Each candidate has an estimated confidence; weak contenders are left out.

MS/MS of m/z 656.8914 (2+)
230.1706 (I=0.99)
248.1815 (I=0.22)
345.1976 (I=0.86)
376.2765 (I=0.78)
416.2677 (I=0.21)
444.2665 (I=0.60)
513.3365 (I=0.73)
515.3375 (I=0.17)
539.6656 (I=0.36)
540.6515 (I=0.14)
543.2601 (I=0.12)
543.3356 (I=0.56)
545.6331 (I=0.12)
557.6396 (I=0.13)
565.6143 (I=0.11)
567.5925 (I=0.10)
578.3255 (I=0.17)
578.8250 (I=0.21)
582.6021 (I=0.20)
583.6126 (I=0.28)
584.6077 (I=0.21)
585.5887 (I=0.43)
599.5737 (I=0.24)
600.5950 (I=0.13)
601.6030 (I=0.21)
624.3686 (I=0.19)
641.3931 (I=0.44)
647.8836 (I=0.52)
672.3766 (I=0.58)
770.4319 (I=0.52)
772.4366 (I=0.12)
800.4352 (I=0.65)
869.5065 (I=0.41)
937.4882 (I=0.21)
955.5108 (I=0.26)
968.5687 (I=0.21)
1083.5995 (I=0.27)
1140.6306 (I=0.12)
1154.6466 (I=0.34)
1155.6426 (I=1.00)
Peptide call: (+229.16)-DVVEQHK(+229.16)
Estimated probability: 90%
Modifications: a TMT 6/10/11-plex tag on the N-terminus and a TMT 6/10/11-plex tag on K7 | Formula: C52[13C]8H99N13[15N]2O17 | Calculated mass: 1311.7552 Da | Mass error: +9.9 ppm | Share of listed intensity explained: 62% | Bonds covered: 6 of 6
Fragment ions:
230.1706 (I=0.99) cleaved tag
248.1815 (I=0.22) ?
345.1976 (I=0.86) b1
376.2765 (I=0.78) y1
416.2677 (I=0.21) a2
444.2665 (I=0.60) b2
513.3365 (I=0.73) y2
515.3375 (I=0.17) a3
539.6656 (I=0.36) ?
540.6515 (I=0.14) ?
543.2601 (I=0.12) ?
543.3356 (I=0.56) b3
545.6331 (I=0.12) ?
557.6396 (I=0.13) ?
565.6143 (I=0.11) ?
567.5925 (I=0.10) ?
578.3255 (I=0.17) ?
578.8250 (I=0.21) ?
582.6021 (I=0.20) ?
583.6126 (I=0.28) ?
584.6077 (I=0.21) ?
585.5887 (I=0.43) ?
599.5737 (I=0.24) ?
600.5950 (I=0.13) ?
601.6030 (I=0.21) ?
624.3686 (I=0.19) y3-17
641.3931 (I=0.44) y3
647.8836 (I=0.52) precursor-18^2+
672.3766 (I=0.58) b4
770.4319 (I=0.52) y4
772.4366 (I=0.12) a5
800.4352 (I=0.65) b5
869.5065 (I=0.41) y5
937.4882 (I=0.21) b6
955.5108 (I=0.26) ?
968.5687 (I=0.21) y6
1083.5995 (I=0.27) ?
1140.6306 (I=0.12) ?
1154.6466 (I=0.34) ?
1155.6426 (I=1.00) ?

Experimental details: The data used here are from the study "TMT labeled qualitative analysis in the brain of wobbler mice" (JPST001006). Source organism: Mus musculus. Protein cleavage by trypsin. Spectrometer: Q Exactive.